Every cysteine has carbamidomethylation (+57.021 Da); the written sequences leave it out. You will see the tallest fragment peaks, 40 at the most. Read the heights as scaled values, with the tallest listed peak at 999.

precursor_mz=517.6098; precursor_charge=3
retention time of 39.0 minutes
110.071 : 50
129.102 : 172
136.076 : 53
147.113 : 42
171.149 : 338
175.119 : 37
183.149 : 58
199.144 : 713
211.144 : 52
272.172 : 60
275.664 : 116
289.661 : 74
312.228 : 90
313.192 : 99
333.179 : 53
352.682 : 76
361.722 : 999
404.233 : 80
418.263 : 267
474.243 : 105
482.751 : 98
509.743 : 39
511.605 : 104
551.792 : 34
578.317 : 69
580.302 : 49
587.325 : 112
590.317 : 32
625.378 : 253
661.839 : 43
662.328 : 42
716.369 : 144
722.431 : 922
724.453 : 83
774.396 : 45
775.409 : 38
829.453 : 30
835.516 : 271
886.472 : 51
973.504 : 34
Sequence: GLRGGHSGLEINQGR [99%]
Formula: C63H107N25O21
Monoisotopic mass: 1549.8073 Da
Error: +0.2 ppm
Cleavages seen: 7 of 14
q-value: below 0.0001
Measured neutral mass: 1549.808 Da
Identified fragments: 110.07 = imm. H | 175.12 = y1 | 289.66 = b6^2 | 333.18 = b7^2 | 352.68 = b8-H2O^2 | 474.24 = y4 | 482.75 = b10^2 | 511.61 = precursor-H2O^3 | 578.32 = b6 | 587.33 = y5 | 716.37 = y6 | 829.45 = y7 | 886.47 = y8 | 973.50 = y9
Probable second peptide in the scan: VVLPPQKPR (2+), giving 199.14 = b2 | 272.17 = y2 | 312.23 = b3 | 625.38 = y5 | 722.43 = y6 | 835.52 = y7

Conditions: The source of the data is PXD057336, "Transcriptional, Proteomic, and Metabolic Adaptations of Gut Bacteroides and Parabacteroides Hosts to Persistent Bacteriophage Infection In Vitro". The study asks how gut Bacteroides and Parabacteroides hosts adapt to persistent phage infection (crAss-like and other phages), allowing phage and host to coexist. Four phage-host pairs were serially co-cultured with phage, or without phage as controls, for 5 days in FAB medium, with 4 biological replicates each. Cell pellets and culture supernatants were collected at mid-log phase on day 5 for proteomics. Protein digestion was performed with trypsin. Setup: Orbitrap Exploris 480, HCD.